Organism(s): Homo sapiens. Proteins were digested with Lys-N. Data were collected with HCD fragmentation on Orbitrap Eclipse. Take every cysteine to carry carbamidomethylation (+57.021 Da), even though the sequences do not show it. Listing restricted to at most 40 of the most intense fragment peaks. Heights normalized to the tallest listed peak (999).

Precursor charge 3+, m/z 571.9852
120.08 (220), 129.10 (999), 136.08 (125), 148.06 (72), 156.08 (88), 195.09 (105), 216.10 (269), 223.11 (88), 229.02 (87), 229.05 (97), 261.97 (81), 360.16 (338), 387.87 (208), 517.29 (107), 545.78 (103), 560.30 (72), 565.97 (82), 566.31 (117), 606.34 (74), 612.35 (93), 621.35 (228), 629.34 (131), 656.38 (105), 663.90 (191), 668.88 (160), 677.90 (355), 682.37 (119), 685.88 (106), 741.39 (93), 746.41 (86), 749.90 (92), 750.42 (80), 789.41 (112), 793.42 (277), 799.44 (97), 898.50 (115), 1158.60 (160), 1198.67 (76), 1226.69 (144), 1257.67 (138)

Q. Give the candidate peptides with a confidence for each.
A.
* KSQIVTNVRNTIHGF	almost certain

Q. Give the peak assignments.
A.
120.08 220 immonium F
129.10 999 unknown
136.08 125 unknown
148.06 72 unknown
156.08 88 unknown
195.09 105 internal-HG
216.10 269 internal-SQ
223.11 88 y2
229.02 87 unknown
229.05 97 unknown
261.97 81 unknown
360.16 338 y3
387.87 208 unknown
517.29 107 unknown
545.78 103 unknown
560.30 72 unknown
565.97 82 precursor-H2O^3+
566.31 117 precursor-NH3^3+
606.34 74 unknown
612.35 93 b11-H2O^2+
621.35 228 b11^2+
629.34 131 y11^2+
656.38 105 unknown
663.90 191 unknown
668.88 160 b12-H2O^2+
677.90 355 b12^2+
682.37 119 unknown
685.88 106 y12^2+
741.39 93 y13-NH3^2+
746.41 86 b13^2+
749.90 92 y13^2+
750.42 80 unknown
789.41 112 unknown
793.42 277 y14^2+
799.44 97 unknown
898.50 115 unknown
1158.60 160 y10
1198.67 76 unknown
1226.69 144 unknown
1257.67 138 y11

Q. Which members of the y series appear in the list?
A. y2, y3, y10, y11, y12, y13 and y14.

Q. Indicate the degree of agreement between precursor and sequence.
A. Compared with the calculated m/z (571.9847), the error amounts to +0.9 ppm.

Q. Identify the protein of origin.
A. Heat shock 70 kDa protein 4L (HSPA4L, O95757), residues 53 to 67.